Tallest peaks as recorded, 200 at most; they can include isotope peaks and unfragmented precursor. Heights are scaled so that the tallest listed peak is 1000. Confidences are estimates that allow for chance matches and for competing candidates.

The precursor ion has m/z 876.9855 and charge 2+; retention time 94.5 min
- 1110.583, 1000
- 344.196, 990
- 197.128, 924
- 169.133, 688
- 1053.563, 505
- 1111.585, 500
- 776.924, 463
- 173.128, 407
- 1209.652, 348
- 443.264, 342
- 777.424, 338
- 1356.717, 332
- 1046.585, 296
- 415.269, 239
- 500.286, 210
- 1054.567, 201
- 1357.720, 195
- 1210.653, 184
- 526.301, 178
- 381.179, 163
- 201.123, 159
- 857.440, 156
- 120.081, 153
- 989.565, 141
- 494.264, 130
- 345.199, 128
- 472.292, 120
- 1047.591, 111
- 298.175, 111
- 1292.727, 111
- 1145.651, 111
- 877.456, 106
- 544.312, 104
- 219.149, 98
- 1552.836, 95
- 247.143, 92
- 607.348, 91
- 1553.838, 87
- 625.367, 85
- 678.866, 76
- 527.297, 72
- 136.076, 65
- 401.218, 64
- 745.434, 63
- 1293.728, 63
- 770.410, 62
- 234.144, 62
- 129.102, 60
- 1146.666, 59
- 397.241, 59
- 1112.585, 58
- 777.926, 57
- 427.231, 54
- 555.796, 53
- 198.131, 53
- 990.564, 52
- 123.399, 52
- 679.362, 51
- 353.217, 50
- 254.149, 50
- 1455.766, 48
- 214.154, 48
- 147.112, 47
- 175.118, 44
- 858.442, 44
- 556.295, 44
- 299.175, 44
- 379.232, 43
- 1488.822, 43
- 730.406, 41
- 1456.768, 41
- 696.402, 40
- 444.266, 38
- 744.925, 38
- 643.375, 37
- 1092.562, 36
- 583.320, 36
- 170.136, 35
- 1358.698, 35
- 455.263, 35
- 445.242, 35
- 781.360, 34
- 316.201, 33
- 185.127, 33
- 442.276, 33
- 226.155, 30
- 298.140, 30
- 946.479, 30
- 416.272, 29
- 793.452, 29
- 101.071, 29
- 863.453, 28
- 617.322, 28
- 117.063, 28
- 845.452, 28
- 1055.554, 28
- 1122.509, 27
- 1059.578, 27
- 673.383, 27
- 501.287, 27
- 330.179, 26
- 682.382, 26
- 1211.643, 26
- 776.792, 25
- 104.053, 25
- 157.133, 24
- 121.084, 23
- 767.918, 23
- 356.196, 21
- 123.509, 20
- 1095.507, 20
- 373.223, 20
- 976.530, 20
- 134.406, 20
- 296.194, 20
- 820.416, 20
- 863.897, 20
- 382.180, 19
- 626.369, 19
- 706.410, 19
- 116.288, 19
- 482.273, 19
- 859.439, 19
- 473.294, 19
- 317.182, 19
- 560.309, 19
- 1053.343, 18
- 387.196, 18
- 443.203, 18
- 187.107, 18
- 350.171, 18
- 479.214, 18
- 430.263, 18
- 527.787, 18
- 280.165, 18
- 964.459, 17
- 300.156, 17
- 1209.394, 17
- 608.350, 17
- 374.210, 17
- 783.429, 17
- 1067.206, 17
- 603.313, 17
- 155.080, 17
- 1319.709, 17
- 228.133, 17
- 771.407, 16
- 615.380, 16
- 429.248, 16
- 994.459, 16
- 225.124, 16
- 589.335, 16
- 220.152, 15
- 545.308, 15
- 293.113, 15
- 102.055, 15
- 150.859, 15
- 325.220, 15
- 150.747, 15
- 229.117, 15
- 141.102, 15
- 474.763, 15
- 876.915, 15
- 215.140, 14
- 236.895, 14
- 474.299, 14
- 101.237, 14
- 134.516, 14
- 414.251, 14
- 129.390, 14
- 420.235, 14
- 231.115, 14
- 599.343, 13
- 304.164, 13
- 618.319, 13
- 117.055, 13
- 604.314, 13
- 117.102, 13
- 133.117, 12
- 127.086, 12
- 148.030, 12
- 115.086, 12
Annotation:
147.11 y1+ +K
234.14 y2+ +S
381.18 y3+ +M[Oxidation]
494.26 y4+ +I
607.35 y5+ +L
770.41 y6+ +Y
857.44 y7+ +S
1053.56 y9+ +PV
1110.58 y10+ +G
555.80 y10++
1209.65 y11+ +V
1356.72 y12+ +F
678.87 y12++
1552.84 y14+ +PV
776.92 y14++
201.12 b2+ +TV
298.18 b3+ +P
397.24 b4+ +V
544.31 b5+ +F
643.38 b6+ +V
129.10 y1-H2O+
317.18 y3-CH4SO+
430.26 y4-CH4SO+
589.34 y5-H2O+
706.41 y6-CH4SO+
989.57 y9-CH4SO+
1046.59 y10-CH4SO+
1145.65 y11-CH4SO+
1292.73 y12-CH4SO+
744.93 y14-CH4SO++
767.92 y14-H2O++
280.17 b3-H2O+
379.23 b4-H2O+
526.30 b5-H2O+
625.37 b6-H2O+
173.13 a2+
127.09 int(GP-CO)
155.08 int(GP)
169.13 int(VP-CO)
187.11 int(VS)
197.13 int(VP)
219.15 int(VF-CO)
247.14 int(VF)
254.15 int(VGP)
296.19 int(VPV)
304.16 int(FVG)
344.20 int(PVF)
350.17 int(VSY)
353.22 int(VGPV)
374.21 int(LIM[Oxidation])
401.22 int(FVGP)
443.26 int(VPVF)
500.29 int(PVFVG)
560.31 int(PVSYL)
104.05 imm M
120.08 imm F
136.08 imm Y
121.08 imm F iso1
170.14 int(VP-CO) iso1
198.13 int(VP) iso1
220.15 int(VF-CO) iso1
345.20 int(PVF) iso1
382.18 y3+ iso1
444.27 int(VPVF) iso1
501.29 int(PVFVG) iso1
556.30 y10++ iso1
608.35 y5+ iso1
626.37 b6-H2O+ iso1
679.36 y12++ iso1
771.41 y6+ iso1
777.42 y14++ iso1
777.93 y14++ iso2
858.44 y7+ iso1
859.44 y7+ iso2
990.56 y9-CH4SO+ iso1
1047.59 y10-CH4SO+ iso1
1054.57 y9+ iso1
1111.59 y10+ iso1
1112.59 y10+ iso2
1210.65 y11+ iso1
1293.73 y12-CH4SO+ iso1
1357.72 y12+ iso1
1553.84 y14+ iso1
Interpretation: TVPVFVGPVSYLIM[Oxidation]SK - firm, 99%
Mods: oxidation on M14
Chemical formula: C83H133N17O22S
Matched intensity: 81%
Backbone bonds with an ion: 13 of 15
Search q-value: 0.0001
Order taken from the database: T1-V2, P8-V9

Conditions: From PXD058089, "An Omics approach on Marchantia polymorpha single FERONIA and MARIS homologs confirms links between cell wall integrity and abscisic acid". The sample was sourced from Marchantia polymorpha. Sample details: run type: fraction series; material: thallus with rhizoids; pooled conditions: Tak-1, Tak-2, Mpfer-1, Mpmri-1; extract: strong cation exchange fractionation; fraction: SCX fraction 7. The protease used was trypsin. Instrument = Q Exactive Plus; fragmentation = HCD.